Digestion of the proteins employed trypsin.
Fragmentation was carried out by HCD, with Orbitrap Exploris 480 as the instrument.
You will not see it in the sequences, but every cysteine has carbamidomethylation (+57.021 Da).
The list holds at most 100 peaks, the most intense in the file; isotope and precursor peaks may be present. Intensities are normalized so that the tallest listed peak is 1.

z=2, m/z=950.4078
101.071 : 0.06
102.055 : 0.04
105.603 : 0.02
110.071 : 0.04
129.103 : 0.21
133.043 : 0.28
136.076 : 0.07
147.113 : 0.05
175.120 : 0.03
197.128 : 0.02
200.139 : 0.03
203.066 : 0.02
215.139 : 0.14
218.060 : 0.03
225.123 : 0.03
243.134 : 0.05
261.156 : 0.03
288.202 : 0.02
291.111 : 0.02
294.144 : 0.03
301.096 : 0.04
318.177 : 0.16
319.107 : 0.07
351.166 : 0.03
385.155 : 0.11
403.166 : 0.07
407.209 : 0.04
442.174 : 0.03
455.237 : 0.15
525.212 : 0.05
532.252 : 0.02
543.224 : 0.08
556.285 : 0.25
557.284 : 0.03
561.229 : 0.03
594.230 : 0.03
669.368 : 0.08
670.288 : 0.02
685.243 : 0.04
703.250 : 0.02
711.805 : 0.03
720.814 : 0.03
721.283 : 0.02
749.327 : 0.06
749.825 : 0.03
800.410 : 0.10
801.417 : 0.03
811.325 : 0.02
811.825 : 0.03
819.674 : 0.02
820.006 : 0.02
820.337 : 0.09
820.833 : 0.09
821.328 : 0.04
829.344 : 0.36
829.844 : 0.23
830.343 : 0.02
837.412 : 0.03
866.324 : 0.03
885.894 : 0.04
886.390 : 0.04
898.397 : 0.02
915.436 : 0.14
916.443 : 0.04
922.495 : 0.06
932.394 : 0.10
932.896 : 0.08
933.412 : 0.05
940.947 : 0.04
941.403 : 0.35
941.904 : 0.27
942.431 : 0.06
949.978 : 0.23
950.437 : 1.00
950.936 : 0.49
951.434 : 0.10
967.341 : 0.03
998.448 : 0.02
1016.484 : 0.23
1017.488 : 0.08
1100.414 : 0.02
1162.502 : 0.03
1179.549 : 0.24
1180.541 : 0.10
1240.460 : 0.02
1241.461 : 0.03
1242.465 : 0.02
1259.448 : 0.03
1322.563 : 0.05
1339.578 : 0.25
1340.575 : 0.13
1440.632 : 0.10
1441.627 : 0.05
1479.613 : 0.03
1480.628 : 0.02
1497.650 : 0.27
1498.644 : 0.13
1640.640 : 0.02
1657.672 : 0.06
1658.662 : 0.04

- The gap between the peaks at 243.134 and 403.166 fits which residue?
  The gap amounts to 160.032; the matching residue is cysteine (C) with carbamidomethylation at residue mass 160.031.

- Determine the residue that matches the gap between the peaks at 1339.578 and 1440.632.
  Subtraction gives 101.054, which matches the residue mass of threonine (T) (101.048).

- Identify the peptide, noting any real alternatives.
  ELCGTCYTDMITHGNK
Match confidence: 0.99

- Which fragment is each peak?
  147.113 = y1, 261.156 = y2, 318.177 = y3, 455.237 = y4, 556.285 = y5, 669.368 = y6, 800.410 = y7, 915.436 = y8, 1016.484 = y9, 1179.549 = y10, 1339.578 = y11, 670.288 = y11++, 1440.632 = y12, 720.814 = y12++, 1497.650 = y13, 749.327 = y13++, 1657.672 = y14, 829.344 = y14++, 243.134 = b2, 403.166 = b3, 561.229 = b5, 1100.414 = b9, 820.337 = b14++, 129.103 = y1-H2O, 1322.563 = y11-NH3, 711.805 = y12-H2O++, 225.123 = b2-H2O, 385.155 = b3-H2O, 442.174 = b4-H2O, 543.224 = b5-H2O, 703.250 = b6-H2O, 866.324 = b7-H2O, 811.325 = b14-H2O++, 102.055 = a1, 215.139 = a2, 941.403 = precursor-H2O++, 218.060 = internal CG, 301.096 = internal CGT-H2O, 319.107 = internal CGT, 110.071 = H immonium, 133.043 = C(cam) immonium, 136.076 = Y immonium, 557.284 = y5 isotope, 749.825 = y13++ isotope, 801.417 = y7 isotope, 811.825 = b14-H2O++ isotope, 820.833 = b14++ isotope, 821.328 = b14++ 2nd isotope, 829.844 = y14++ isotope, 830.343 = y14++ 2nd isotope, 916.443 = y8 isotope, 941.904 = precursor-H2O++ isotope, 1017.488 = y9 isotope, 1340.575 = y11 isotope, 1441.627 = y12 isotope, 1498.644 = y13 isotope, 1658.662 = y14 isotope

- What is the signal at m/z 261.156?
  That peak, m/z 261.156, is y2: the last 2 residues (NK), charge 1+.

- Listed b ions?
  b2, b3, b5, b9 and b14.

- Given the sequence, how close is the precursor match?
  Theoretical m/z 950.4053; mass error +2.6 ppm.

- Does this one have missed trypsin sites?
  No missed sites.